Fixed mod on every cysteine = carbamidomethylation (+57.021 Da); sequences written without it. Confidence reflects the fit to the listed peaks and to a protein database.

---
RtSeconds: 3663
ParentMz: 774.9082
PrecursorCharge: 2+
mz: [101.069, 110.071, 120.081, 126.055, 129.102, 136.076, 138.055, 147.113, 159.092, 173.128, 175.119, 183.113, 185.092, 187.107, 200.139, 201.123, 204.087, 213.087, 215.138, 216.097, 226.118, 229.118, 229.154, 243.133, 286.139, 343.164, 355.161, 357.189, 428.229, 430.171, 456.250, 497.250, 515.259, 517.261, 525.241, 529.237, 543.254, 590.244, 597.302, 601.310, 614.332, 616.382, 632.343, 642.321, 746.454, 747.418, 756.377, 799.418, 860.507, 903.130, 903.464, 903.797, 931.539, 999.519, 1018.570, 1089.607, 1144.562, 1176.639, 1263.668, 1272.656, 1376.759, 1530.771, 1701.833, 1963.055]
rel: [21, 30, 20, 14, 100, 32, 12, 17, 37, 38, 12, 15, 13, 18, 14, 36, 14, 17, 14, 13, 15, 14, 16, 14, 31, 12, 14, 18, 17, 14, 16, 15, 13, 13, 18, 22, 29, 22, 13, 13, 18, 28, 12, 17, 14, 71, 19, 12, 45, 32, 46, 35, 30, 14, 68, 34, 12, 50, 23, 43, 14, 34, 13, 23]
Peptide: GDLSSASAIMGNAKVK
Certainty: 0.99
Could also be: nothing close
Mods: none
Elemental formula: C64H113N19O23S
Monoisotopic mass: 1547.7977 Da
Precursor error: +2.6 ppm
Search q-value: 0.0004
Precursor neutral mass: 1547.802 Da
Residues whose order the peaks leave open: G1-D2, G11-V15
Explained peaks: y1-H2O = 129.10, y1 = 147.11, y2-NH3 = 229.15, b3 = 286.14, b4-H2O = 355.16, y6 = 616.38, y13^2 = 632.34, y7 = 747.42, y8 = 860.51, y9 = 931.54, y10 = 1018.57, y11 = 1089.61, y12 = 1176.64, y13 = 1263.67, y14 = 1376.76

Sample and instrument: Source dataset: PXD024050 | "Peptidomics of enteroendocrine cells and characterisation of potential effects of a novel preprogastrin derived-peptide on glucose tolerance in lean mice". The sample was obtained from Mus musculus. Take into account that no protease digestion was applied to these peptides. MS used: Q Exactive.